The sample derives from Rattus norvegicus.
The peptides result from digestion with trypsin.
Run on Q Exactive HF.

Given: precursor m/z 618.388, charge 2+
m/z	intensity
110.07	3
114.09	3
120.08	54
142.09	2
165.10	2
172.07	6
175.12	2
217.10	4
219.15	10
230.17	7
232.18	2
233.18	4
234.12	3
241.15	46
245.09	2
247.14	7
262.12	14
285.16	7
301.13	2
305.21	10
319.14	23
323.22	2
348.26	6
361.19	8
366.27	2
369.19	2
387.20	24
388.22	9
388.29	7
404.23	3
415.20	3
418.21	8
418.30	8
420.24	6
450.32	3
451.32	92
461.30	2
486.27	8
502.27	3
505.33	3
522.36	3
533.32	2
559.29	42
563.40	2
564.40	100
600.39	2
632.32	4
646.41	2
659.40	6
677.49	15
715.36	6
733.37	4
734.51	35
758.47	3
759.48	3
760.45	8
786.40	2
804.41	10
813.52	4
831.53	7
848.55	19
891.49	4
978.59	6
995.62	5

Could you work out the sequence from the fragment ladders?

The precursor, m/z 618.388 with charge state 2+, has neutral mass 1234.761 Da.

y series, read from the C-terminus, starting from water plus a proton (19.018):
y1 451.32: +432.30 = K(+304.21)
y2 564.40: +113.08 = L/I
y3 677.49: +113.09 = L/I
y4 734.51: +57.02 = G
y5 848.55: +114.04 = N
y6 995.62: +147.07 = F
From: last y ion; to: whole peptide (MH+); difference: 240.15 = residues left unassigned

The b-ion series, read from the N-terminus, with a start of 1.007 (one proton):
b1 142.09: +141.08 = V with the terminal +42.01
b2 241.15: +99.06 = V
b3 388.22: +147.07 = F
b4 502.27: +114.05 = N
b5 559.29: +57.02 = G
Remainder from the last b ion to MH+ minus water: 658.47 = residues left unassigned

The match is [+42.0106]-VVFNGLLK[+304.2071] (calculated mass 1234.761 Da). The ladders do not distinguish L from I.

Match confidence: 99%
Peak assignments: 564.40 [y2] | 451.32 [y1] | 120.08 [immonium F] | 241.15 [b2] | 559.29 [b5] | 734.51 [y4] | 319.14 [int(FNG)] | 848.55 [y5] | 677.49 [y3] | 262.12 [int(FN)] | 305.21 [whole tag] | 219.15 [int(VF-28)] | 388.22 [b3] | 418.21 [int(VFNG)] | 361.19 [int(VFN)] | 831.53 [y5-17] | 247.14 [int(VF)] | 285.16 [int(NGL)] | 978.59 [y6-17] | 172.07 [int(NG)] | 995.62 [y6] | 502.27 [b4] | 114.09 [a1] | 234.12 [int(FN-28)] | 142.09 [b1]